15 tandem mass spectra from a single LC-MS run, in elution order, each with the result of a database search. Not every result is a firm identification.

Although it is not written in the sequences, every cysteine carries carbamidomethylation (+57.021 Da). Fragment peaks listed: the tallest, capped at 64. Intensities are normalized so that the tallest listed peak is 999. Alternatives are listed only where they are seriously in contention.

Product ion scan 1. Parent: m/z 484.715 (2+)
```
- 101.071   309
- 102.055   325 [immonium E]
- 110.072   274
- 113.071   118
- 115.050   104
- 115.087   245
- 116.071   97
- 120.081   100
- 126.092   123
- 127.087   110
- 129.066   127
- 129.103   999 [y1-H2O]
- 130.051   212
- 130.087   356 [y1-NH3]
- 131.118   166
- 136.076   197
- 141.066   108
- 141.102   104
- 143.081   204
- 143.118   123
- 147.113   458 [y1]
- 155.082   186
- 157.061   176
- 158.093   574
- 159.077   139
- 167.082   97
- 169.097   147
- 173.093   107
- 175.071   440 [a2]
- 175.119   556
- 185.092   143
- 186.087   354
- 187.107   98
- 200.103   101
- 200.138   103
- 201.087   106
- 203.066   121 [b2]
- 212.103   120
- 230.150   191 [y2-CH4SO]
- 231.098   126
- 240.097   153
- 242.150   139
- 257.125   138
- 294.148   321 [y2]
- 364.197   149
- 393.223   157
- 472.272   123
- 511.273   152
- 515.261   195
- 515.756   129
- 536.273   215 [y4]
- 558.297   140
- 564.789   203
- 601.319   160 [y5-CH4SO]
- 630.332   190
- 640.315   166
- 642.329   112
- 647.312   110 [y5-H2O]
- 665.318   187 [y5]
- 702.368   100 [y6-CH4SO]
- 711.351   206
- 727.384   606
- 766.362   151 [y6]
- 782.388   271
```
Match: DSTEEIM[+15.9949]K (probable)
Molecular formula: C38H65N9O18S
Residues the ladder does not order: D1-S2, E5-I6

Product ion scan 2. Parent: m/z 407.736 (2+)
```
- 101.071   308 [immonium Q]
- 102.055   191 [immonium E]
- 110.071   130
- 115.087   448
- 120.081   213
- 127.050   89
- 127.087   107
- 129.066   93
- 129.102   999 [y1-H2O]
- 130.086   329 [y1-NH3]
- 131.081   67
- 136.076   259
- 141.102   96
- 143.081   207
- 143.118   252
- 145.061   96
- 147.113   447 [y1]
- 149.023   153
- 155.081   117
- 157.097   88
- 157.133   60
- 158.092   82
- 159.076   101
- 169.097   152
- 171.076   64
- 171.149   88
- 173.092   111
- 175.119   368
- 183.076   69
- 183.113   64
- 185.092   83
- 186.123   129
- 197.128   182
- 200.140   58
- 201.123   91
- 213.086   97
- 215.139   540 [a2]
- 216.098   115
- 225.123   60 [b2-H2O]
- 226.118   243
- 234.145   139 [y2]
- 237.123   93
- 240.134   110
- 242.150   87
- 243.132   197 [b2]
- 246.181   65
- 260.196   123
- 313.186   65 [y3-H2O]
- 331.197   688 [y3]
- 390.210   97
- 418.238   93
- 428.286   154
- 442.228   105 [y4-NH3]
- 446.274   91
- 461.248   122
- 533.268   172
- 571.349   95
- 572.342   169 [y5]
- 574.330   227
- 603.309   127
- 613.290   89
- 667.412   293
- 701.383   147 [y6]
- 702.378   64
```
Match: LELQPSK (probable)
Molecular formula: C36H63N9O12
Residues the ladder does not order: L3-Q4

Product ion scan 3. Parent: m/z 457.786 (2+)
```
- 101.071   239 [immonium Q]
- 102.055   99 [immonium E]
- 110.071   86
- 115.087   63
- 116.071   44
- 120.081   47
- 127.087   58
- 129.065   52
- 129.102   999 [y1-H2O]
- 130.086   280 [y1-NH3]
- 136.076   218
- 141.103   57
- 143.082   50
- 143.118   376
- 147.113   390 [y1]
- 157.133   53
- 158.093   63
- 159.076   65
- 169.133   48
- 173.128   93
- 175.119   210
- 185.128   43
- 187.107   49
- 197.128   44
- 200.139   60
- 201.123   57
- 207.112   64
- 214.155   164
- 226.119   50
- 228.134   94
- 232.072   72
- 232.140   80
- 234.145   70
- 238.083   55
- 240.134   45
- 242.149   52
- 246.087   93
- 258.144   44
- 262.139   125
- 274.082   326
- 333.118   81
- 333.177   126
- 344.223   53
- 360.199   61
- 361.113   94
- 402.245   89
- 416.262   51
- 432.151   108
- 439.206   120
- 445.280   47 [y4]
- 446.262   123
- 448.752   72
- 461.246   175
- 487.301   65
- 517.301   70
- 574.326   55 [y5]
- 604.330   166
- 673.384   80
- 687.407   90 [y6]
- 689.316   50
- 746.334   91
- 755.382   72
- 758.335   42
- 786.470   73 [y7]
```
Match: KVLEAQVK (probable)
Molecular formula: C41H75N11O12
Residues the ladder does not order: A5-V7

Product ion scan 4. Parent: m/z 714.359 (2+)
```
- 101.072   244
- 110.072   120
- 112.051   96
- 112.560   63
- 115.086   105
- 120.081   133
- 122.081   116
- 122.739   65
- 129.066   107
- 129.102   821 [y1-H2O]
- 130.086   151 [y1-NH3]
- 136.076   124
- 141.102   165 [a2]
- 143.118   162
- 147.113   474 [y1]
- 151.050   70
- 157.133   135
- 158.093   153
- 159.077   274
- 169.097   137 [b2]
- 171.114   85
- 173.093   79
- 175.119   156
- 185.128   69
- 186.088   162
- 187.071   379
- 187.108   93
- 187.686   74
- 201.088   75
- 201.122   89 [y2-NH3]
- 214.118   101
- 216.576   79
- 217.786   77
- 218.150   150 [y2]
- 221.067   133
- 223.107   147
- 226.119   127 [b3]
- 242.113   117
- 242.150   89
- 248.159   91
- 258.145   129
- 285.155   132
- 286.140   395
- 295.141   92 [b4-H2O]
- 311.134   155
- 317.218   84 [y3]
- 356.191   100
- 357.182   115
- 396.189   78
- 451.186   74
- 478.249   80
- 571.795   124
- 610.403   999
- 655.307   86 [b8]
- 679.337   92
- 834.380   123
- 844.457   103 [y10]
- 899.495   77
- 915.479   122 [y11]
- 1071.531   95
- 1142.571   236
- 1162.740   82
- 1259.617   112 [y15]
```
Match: APGSAEAAAAGEGAVAK (probable)
Molecular formula: C59H98N18O23
Residues the ladder does not order: A1-P2, S4-E6, A9-A14

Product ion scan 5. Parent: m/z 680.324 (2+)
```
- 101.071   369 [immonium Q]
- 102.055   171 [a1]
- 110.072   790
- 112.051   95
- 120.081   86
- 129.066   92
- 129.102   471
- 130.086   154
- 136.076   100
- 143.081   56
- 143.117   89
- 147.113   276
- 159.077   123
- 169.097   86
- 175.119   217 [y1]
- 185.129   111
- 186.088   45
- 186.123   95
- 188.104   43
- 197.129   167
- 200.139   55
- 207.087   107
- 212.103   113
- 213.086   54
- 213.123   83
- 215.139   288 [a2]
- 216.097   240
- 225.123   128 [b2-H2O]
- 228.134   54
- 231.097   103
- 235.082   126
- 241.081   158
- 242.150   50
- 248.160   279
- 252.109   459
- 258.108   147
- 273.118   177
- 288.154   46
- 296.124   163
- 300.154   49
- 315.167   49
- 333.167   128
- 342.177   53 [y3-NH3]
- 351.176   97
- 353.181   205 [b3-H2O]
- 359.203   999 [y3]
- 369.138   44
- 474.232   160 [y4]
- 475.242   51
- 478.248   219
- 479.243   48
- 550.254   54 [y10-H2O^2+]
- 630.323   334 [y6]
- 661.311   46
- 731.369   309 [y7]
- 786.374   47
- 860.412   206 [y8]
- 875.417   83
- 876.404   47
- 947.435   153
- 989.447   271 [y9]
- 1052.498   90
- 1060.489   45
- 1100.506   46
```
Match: ELQEETGVDPSR (confident)
Molecular formula: C55H90N16O24
Residues the ladder does not order: E1-Q3, G7-V8, P10-S11

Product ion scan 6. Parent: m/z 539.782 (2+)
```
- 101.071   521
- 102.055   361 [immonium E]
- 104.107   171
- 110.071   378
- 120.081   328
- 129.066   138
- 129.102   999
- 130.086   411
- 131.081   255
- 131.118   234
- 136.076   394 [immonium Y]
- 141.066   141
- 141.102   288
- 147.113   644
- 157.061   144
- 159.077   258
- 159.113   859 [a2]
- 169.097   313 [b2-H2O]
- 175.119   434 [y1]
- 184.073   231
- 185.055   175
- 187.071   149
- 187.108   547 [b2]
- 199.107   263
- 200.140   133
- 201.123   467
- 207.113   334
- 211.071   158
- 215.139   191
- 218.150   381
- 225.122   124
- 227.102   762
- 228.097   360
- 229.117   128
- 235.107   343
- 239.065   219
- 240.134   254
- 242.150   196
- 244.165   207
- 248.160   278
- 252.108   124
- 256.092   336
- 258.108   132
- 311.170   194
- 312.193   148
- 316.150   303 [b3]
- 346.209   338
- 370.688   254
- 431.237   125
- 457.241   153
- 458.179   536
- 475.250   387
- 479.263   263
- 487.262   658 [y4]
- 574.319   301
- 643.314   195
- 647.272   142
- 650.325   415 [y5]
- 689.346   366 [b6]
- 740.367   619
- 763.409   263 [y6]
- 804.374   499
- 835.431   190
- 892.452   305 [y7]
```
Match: SVELYPTNR (probable)
Molecular formula: C47H75N13O16
Residues the ladder does not order: S1-V2, T7-N8

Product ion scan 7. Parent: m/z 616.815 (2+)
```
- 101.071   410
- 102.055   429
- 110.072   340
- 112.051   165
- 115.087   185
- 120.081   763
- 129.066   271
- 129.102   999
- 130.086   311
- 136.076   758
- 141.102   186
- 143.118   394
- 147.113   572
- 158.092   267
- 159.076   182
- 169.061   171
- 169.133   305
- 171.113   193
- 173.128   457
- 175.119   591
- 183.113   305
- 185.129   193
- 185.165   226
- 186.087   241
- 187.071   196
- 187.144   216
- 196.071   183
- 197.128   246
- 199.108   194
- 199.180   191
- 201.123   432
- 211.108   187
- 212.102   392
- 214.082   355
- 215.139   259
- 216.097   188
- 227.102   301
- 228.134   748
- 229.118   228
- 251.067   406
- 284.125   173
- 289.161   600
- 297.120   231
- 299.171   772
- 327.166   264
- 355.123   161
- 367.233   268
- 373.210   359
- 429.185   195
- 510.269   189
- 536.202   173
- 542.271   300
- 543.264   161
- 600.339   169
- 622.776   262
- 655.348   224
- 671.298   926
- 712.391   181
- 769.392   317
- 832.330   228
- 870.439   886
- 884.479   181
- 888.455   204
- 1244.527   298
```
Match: none found

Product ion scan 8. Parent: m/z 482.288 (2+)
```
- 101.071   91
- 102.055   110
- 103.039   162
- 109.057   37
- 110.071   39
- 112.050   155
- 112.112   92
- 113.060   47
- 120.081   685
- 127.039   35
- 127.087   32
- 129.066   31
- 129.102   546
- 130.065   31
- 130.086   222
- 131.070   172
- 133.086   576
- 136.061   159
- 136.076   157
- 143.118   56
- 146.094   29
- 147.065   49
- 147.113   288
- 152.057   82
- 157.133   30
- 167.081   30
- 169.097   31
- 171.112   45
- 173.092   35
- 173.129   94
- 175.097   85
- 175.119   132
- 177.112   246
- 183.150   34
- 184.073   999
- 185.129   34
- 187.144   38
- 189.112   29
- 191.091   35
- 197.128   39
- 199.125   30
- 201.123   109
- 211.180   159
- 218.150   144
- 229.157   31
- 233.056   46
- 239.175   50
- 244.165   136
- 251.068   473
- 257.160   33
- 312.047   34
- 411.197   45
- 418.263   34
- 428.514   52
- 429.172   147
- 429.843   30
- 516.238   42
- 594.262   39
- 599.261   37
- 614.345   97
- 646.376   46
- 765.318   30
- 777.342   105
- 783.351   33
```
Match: unidentified

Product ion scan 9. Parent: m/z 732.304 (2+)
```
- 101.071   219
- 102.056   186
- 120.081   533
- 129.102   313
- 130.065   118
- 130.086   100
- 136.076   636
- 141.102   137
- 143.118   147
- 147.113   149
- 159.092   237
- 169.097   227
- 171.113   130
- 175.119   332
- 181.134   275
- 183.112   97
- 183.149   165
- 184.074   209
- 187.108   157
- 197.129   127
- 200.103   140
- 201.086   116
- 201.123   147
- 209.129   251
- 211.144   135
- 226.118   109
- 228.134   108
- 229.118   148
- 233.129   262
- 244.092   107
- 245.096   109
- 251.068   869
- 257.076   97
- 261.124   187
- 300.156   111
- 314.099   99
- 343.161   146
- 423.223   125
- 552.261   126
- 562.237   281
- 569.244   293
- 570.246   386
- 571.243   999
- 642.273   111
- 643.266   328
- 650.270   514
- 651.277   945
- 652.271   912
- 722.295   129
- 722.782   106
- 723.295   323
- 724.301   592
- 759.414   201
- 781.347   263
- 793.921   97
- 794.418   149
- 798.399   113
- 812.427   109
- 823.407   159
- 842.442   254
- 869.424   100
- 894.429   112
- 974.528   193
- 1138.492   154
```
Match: none found

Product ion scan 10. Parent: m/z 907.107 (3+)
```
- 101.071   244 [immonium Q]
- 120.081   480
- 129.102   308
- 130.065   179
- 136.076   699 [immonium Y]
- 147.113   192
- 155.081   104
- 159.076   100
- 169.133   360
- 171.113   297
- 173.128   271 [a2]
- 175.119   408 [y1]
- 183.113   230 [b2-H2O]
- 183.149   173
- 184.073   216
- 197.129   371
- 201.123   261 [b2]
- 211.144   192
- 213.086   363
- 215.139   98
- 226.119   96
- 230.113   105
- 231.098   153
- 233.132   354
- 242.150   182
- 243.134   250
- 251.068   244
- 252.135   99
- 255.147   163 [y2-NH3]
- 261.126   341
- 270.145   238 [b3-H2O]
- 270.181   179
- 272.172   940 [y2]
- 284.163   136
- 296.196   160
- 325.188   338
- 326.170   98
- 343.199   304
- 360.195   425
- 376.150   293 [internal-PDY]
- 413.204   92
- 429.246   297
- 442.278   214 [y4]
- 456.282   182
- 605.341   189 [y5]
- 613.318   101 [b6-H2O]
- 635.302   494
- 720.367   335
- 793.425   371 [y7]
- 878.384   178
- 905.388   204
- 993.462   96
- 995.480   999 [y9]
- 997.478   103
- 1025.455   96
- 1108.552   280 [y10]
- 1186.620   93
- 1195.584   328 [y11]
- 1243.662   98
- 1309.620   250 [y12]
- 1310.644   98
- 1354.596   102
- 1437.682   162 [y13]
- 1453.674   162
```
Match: LSSITEPDYYLQNSLSDSTYGIPR (probable)
Molecular formula: C120H183N29O43
Residues the ladder does not order: L1-S2, S3-L11, S16-D17, S18-T19, G21-I22

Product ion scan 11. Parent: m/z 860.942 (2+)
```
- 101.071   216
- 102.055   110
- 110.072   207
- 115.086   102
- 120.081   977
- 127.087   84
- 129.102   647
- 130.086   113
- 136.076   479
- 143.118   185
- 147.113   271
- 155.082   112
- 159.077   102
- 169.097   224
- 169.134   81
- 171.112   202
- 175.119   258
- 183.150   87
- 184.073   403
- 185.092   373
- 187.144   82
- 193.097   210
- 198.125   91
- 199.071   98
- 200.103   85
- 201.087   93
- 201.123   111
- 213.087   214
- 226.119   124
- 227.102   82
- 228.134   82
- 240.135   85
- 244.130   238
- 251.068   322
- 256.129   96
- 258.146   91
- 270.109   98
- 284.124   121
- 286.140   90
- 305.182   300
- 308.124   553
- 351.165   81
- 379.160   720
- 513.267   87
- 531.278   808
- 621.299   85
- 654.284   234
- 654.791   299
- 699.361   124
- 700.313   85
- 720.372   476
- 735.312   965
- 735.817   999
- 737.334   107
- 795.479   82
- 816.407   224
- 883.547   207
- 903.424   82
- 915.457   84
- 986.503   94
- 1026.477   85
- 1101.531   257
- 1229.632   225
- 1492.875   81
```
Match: unassigned

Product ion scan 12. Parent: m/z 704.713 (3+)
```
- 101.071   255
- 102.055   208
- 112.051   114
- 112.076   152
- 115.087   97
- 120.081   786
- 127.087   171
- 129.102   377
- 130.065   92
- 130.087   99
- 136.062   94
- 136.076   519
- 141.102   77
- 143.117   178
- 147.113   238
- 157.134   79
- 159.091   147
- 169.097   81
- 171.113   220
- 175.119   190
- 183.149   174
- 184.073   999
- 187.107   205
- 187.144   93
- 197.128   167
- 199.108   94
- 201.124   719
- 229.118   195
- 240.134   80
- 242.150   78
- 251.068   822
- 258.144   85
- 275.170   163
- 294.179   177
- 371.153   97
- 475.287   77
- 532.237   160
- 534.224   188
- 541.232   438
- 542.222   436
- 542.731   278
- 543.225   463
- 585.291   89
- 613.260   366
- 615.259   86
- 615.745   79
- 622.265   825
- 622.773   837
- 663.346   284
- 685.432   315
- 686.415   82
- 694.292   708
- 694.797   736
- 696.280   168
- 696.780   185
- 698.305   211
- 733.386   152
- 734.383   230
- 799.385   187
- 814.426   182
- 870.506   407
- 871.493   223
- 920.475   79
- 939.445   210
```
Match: not identified

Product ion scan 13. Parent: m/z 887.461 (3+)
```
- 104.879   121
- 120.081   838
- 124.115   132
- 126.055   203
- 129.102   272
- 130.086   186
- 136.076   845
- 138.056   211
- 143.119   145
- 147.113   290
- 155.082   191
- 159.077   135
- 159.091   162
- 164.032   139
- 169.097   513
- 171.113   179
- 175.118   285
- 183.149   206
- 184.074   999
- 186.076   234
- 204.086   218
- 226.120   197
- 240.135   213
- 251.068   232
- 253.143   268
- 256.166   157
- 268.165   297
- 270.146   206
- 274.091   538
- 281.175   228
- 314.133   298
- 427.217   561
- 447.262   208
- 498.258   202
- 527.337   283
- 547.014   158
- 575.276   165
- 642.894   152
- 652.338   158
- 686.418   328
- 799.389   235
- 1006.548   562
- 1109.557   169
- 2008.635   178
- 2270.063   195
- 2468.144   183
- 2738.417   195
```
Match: no confident match

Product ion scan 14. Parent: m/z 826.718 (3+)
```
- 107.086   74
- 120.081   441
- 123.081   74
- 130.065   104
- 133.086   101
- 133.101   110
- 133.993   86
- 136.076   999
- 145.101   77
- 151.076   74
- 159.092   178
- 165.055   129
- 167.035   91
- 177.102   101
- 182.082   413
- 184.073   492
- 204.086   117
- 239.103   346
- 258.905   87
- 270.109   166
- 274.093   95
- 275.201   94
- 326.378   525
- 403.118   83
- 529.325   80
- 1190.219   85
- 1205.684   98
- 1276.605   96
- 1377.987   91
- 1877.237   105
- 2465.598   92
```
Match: no reliable match

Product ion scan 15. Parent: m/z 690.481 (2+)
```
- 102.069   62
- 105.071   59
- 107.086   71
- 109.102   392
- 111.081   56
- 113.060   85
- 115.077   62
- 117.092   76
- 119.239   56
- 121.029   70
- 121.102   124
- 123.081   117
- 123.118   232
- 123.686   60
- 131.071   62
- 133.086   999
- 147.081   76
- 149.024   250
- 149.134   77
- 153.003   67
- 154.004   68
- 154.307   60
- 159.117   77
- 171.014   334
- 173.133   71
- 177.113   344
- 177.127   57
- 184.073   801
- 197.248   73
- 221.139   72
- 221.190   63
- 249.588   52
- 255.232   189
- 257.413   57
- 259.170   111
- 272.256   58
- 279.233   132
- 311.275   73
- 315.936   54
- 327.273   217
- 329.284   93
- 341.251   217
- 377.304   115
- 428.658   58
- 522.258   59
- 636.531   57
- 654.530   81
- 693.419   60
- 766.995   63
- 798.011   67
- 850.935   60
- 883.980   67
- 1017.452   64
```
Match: unassigned

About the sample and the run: The sample was obtained from Chlorella vulgaris. The sample: material: whole cells; treatment: spark discharge; extract: pellet; time: directly processed. Digestion protease: trypsin. Mass spectrometer Q Exactive, fragmentation HCD.